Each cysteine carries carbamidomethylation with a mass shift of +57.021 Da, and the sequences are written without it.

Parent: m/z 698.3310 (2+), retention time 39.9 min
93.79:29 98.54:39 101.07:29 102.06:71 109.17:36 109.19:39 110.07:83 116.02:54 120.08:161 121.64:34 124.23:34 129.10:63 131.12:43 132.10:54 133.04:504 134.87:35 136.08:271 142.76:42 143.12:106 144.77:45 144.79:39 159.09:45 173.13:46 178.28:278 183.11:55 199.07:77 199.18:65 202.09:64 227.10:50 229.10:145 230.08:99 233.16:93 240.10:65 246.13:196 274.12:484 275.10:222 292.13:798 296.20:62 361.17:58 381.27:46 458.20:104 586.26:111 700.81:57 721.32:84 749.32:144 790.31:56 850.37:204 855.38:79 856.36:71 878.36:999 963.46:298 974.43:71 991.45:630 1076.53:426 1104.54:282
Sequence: ADRDQYELLCL
Certainty: very high
Modifications: only the fixed ones
Chemical formula: C59H94N16O21S
Monoisotopic mass: 1394.6500 Da
Mass error: -1.8 ppm
Share of listed intensity explained: 66%
Species: Homo sapiens
Measured neutral mass: 1394.647 Da
Assignments:
93.79 29 n/a
98.54 39 n/a
101.07 29 imm Q
102.06 71 imm E
109.17 36 n/a
109.19 39 n/a
110.07 83 n/a
116.02 54 n/a
120.08 161 n/a
121.64 34 n/a
124.23 34 n/a
129.10 63 n/a
131.12 43 n/a
132.10 54 y1
133.04 504 imm C(cam)
134.87 35 n/a
136.08 271 imm Y
142.76 42 n/a
143.12 106 n/a
144.77 45 n/a
144.79 39 n/a
159.09 45 n/a
173.13 46 n/a
178.28 278 n/a
183.11 55 n/a
199.07 77 n/a
199.18 65 n/a
202.09 64 n/a
227.10 50 n/a
229.10 145 n/a
230.08 99 n/a
233.16 93 n/a
240.10 65 n/a
246.13 196 n/a
274.12 484 y2-H2O
275.10 222 n/a
292.13 798 y2
296.20 62 n/a
361.17 58 n/a
381.27 46 n/a
458.20 104 b4
586.26 111 b5
700.81 57 n/a
721.32 84 a6
749.32 144 b6
790.31 56 n/a
850.37 204 a7
855.38 79 n/a
856.36 71 n/a
878.36 999 b7
963.46 298 a8
974.43 71 b8-NH3
991.45 630 b8
1076.53 426 a9
1104.54 282 b9

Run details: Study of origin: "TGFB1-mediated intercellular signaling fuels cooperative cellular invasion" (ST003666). The sample material stems from Homo sapiens. The study asks how leader and follower cell subpopulations, isolated from a collectively invading cancer cell population by image-guided selection (SaGA), communicate during cooperative invasion. Conditioned media from the two subpopulations were compared by label-free proteomics to define differences in their secreted proteins. Recorded for this sample: material: conditioned medium; strain: leader subpopulation. Protease for the digest: trypsin. Spectra were acquired by HCD fragmentation; the instrument was Thermo Orbitrap Fusion Lumos Tribrid.